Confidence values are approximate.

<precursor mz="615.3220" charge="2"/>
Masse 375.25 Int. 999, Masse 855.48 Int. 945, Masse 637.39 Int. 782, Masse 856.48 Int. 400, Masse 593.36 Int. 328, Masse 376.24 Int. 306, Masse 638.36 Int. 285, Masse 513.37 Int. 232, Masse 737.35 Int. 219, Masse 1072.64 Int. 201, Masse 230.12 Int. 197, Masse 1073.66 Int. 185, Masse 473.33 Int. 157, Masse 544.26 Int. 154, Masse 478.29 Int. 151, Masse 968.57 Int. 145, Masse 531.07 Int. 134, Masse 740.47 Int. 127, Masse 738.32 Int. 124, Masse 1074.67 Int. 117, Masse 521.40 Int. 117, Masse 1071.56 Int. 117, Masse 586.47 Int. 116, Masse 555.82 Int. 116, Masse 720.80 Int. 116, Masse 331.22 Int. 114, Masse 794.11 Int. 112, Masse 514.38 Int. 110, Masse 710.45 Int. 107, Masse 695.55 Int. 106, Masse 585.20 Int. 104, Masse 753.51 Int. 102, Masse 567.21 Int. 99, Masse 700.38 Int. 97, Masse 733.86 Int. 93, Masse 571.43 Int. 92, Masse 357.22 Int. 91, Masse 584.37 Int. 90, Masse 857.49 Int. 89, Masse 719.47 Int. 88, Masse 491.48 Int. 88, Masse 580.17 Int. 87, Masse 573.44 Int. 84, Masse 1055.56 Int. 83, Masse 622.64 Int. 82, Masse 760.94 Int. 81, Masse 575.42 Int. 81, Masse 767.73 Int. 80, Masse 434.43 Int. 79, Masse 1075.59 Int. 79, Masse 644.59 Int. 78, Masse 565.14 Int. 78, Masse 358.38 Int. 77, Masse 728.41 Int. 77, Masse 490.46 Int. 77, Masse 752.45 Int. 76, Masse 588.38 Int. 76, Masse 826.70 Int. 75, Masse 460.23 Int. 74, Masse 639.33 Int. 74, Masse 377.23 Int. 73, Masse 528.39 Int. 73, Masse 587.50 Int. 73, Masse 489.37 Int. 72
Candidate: [+229.1629]-TFDFDLSR (prob. 0.99)
Modified residues: a TMT 6/10/11-plex tag on the N-terminus
Chemical formula: C53[13C]4H85N12[15N]O17
Calculated monoisotopic mass: 1228.6291 Da
Mass error: +0.3 ppm
Share of listed intensity explained: 51%
Bond coverage: 7 of 7
Measured neutral mass: 1228.629 Da
Peak annotations: 331.22: b1 | 375.25: y3 | 376.24: y3 M+1 | 460.23: b2-H2O | 473.33: y4-NH3 | 478.29: b2 | 490.46: y4 | 575.42: b3-H2O | 593.36: b3 | 637.39: y5 | 638.36: y5 M+1 | 740.47: b4 | 752.45: y6 | 855.48: b5 | 856.48: b5 M+1 | 968.57: b6 | 1055.56: b7

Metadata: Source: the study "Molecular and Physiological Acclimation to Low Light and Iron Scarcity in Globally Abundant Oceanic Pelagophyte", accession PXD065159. The material is from Pelagomonas calceolata. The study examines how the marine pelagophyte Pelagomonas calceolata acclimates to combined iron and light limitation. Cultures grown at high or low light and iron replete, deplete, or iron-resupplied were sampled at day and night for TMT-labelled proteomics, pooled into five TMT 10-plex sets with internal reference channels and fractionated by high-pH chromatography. Conditions of this sample: strain: CCMP1756; material: cells; medium: Aquil synthetic seawater; mixed conditions: iron replete, deplete and resupply at high and low light, day and night, plus pooled reference; fraction: 9. Proteolysis: trypsin. Acquisition: CID on LTQ Orbitrap Velos. Fragment tolerance: 0.5 m/z.